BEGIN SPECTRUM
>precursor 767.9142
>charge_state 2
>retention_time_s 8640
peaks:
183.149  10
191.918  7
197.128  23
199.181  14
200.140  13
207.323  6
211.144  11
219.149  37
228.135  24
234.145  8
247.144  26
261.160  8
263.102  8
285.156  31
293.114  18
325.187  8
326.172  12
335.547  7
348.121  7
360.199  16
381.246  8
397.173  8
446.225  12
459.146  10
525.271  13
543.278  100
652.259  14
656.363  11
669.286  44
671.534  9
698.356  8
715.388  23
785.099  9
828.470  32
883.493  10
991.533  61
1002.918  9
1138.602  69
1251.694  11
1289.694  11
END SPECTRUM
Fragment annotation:
m/z 234.15: y2
m/z 446.23: y4
m/z 543.28: y5
m/z 656.36: y6
m/z 883.49: y8
m/z 247.14: b2
m/z 525.27: y5-H2O
m/z 219.15: a2
m/z 325.19: internal NLP
m/z 397.17: internal PPDS
Sequence: FVYEILNLPPDSK
How sure: very strong, 99%
Mods: none | Precursor error: +3.9 ppm | Protein match: Citramalate synthase (leuA-1, Q8KES0) | Protein positions: 273-285 | Taxon: Chlorobaculum tepidum
Apparently also in the isolation window: AVNLFYLNQLGQR, charge 2, m/z 768.42; its peaks: b3 285.16, y3 360.20, y6 715.39, y7 828.47, y8 991.53, y9 1138.60, y10 1251.69

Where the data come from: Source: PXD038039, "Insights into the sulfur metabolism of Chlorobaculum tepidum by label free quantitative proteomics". Source organism: Chlorobaculum tepidum TLS. The sample: material: whole cell lysate; time: 40 hours post incubation. Digestion enzyme: trypsin. Fragmentation = HCD.